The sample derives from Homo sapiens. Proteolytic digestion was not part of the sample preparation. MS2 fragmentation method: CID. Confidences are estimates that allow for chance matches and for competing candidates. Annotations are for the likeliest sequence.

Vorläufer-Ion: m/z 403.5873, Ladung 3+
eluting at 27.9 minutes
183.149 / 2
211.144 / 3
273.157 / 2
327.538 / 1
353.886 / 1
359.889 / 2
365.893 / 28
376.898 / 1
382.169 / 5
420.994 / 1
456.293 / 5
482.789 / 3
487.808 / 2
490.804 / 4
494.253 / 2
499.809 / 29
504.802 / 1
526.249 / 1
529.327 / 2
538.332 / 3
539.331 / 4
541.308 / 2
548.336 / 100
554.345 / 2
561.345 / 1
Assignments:
456.293 → y7^2+
499.809 → y8^2+
548.336 → y9^2+
365.893 → y9^3+
211.144 → b2
539.331 → b9^2+
490.804 → y8-H2O^2+
183.149 → a2
Peptide call: LPSPLRREKL, probability 90%
Theoretical neutral mass: 1207.7401 Da
Precursor mass error: -0.0 ppm
Intensity explained: 84%
Bonds covered: 4 of 9
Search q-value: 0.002
Protein: Serine/threonine-protein phosphatase 4 regulatory subunit 3A (PPP4R3A, Q6IN85)
Location: 151-160
Observed mass: 1207.740 Da
Order taken from the database: P4-K9